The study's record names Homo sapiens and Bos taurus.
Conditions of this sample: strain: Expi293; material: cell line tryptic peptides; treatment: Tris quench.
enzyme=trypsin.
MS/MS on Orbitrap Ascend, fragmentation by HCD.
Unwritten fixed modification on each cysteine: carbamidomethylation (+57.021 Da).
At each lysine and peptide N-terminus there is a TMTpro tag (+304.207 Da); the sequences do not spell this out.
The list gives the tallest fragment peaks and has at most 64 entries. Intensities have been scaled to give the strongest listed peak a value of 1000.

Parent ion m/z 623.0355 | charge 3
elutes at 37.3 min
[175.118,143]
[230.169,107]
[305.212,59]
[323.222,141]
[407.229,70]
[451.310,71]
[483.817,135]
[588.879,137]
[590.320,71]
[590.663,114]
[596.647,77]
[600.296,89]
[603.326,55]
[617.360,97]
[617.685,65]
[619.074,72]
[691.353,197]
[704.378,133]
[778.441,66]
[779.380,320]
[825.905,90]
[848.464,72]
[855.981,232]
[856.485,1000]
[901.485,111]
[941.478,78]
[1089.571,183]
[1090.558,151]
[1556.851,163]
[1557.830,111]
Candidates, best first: {"TKQPIPAAYNR": "90%"}
Modifications: only the fixed ones
Formula: C72[13C]14H141N19[15N]4O22
Theoretical neutral mass: 1866.0973 Da
Backbone bonds with an ion: 3 of 10
Precursor neutral mass: 1866.085 Da
Stretches of unproven order: T1-Q3, P4-I5, P6-N10
Peak labels:
- y6, 691.353
- y1, 175.118
- b5++, 588.879
- b3++, 483.817
- y8, 901.485
- precursor-NH3+++, 617.360
- intact tag, 305.212